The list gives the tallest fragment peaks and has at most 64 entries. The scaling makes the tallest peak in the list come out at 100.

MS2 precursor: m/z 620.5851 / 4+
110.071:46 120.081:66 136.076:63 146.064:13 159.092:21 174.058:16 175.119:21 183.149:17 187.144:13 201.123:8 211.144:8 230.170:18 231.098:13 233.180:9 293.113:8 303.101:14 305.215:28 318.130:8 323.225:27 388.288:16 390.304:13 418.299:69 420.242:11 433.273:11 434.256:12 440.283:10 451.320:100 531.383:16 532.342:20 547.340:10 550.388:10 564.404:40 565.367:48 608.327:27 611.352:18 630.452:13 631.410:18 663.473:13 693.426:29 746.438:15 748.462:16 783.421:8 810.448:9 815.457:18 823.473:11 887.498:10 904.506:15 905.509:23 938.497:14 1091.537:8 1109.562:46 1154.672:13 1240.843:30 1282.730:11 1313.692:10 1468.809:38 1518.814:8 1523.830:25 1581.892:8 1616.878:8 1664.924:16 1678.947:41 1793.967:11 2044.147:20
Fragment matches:
y1 +R 175.119
y6 608.327
y8 +NK(tmtpro) 1154.672
y9 +Q 1282.730
y10 +W 1468.809
y11 +I 1581.892
y12 +P 1678.947
b1 +(ac)-M 174.058
b2 +E 303.101
a1 146.064
immonium H 110.071
immonium W 159.092
tag ion 305.215
Plausible peptides: {"(ac)-MEANVTIPIWQNK(tmtpro)PHGAAR": "confident, 99%"}
Calculated mass: 2478.3126 Da | Precursor error: -0.5 ppm | Measured neutral mass: 2478.311 Da | Order not fixed by the main ion series: A3-I7, N12-K13, P14-A18

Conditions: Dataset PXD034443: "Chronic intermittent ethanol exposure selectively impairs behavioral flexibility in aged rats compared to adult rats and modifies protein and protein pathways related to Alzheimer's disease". This one is from Rattus norvegicus. Recorded for this sample: material: hippocampus; time: young adult (8 weeks old at start); tmt mix: ethanol gavage and water gavage rats; fraction: 7. The sample was digested using trypsin. Analysis was carried out on Q Exactive HF.